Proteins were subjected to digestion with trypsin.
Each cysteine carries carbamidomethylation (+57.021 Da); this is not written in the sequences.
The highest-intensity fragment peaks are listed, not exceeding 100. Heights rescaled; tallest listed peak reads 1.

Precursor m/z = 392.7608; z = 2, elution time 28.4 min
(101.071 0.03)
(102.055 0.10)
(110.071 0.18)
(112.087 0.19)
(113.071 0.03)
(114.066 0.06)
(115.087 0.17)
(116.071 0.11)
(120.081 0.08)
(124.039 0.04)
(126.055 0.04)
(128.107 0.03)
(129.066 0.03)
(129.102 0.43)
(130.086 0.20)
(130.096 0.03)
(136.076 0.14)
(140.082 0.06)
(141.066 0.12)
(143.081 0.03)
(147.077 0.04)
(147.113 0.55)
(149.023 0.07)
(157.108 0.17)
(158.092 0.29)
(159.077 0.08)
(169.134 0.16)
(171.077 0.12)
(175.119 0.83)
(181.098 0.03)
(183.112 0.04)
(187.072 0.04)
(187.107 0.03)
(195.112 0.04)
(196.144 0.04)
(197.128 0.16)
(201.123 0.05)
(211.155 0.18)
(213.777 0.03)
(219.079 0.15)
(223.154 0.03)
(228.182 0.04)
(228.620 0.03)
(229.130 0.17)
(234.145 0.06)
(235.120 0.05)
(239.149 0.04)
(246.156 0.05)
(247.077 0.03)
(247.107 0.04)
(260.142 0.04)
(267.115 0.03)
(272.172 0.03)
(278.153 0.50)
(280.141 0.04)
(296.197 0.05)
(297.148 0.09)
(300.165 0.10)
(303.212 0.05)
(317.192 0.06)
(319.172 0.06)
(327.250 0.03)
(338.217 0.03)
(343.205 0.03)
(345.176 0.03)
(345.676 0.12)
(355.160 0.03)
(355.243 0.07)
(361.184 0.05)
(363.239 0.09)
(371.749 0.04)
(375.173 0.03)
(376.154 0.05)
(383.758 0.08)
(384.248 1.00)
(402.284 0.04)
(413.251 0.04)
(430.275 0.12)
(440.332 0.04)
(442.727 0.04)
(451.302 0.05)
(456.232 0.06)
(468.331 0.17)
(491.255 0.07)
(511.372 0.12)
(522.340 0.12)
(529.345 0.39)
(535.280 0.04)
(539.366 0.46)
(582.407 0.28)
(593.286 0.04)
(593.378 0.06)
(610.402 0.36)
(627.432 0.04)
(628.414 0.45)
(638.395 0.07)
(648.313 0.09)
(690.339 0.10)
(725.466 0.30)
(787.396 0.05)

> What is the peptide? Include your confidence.
RVVLAAR
Confidence: very high

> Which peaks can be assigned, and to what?
- 112.09: Imm-R-NH3
- 115.09: internal AA-CO
- 143.08: internal AA
- 157.11: y1-H2O
- 158.09: y1-NH3
- 175.12: y1
- 228.18: a2
- 229.13: y2-NH3
- 239.15: b2-NH3
- 246.16: y2
- 300.17: y3-NH3
- 317.19: y3
- 327.25: a3
- 338.22: b3-NH3
- 355.24: b3
- 383.76: p-H2O++
- 384.25: p-NH3++
- 413.25: y4-NH3
- 430.28: y4
- 440.33: a4
- 451.30: b4-NH3
- 468.33: b4
- 511.37: a5
- 522.34: b5-NH3
- 529.35: y5
- 539.37: b5
- 582.41: a6
- 593.38: b6-NH3
- 610.40: b6
- 628.41: y6

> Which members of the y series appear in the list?
y1, y2, y3, y4, y5 and y6.